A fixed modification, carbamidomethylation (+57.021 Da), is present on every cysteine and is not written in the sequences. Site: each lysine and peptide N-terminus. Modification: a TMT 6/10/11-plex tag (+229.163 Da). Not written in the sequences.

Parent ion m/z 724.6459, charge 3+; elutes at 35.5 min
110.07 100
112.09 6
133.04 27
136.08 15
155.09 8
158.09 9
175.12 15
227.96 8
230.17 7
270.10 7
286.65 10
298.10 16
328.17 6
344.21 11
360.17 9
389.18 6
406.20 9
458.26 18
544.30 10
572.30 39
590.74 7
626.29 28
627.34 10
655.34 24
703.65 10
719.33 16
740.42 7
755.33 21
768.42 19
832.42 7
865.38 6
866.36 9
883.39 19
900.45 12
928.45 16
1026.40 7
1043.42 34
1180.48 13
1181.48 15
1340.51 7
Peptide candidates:
  NNNM[Oxidation]LCHCQEGYSGSR (confident, 99%)
Elemental formula: C82[13C]4H135N28[15N]O31S3; Precursor error: +0.6 ppm; Explained intensity: 87%; Bond coverage: 12 of 15; Measured neutral mass: 2170.916 Da
Annotation:
| m/z | ion |
|---|---|
| 110.07 | H immonium |
| 572.30 | b3 |
| 1043.42 | y9 |
| 626.29 | y6 |
| 133.04 | C(cam) immonium |
| 655.34 | b4-CH4SO |
| 755.33 | y7 |
| 883.39 | y8 |
| 768.42 | b5-CH4SO |
| 458.26 | b2 |
| 298.10 | internal CH |
| 719.33 | b4 |
| 928.45 | b6-CH4SO |
| 1181.48 | y10 M+1 |
| 175.12 | y1 |
| 136.08 | Y immonium |
| 1180.48 | y10 |
| 344.21 | b1 |
| 544.30 | a3 |
| 406.20 | y4 |
| 866.36 | y8-NH3 |
| 158.09 | y1-NH3 |
| 1340.51 | y11 |
| 832.42 | b5 |
| 230.17 | cleaved tag |
| 590.74 | y10(2+) |
| 1026.40 | y9-NH3 |
| 270.10 | internal CH-CO |
| 112.09 | R-NH3 immonium |
| 389.18 | y4-NH3 |
| 865.38 | y8-H2O |

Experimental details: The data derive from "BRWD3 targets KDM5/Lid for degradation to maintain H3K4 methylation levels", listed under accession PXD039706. The sample was taken from Drosophila melanogaster. Recorded for this sample: material: embryos; time: 18-24 h after egg laying; extract: anti-HA immunoprecipitation; mixed conditions: BRWD3-HA IP and Oregon-R control IP, 3 replicates each. Digest: trypsin. Fragmentation by HCD; spectra measured on Orbitrap Fusion.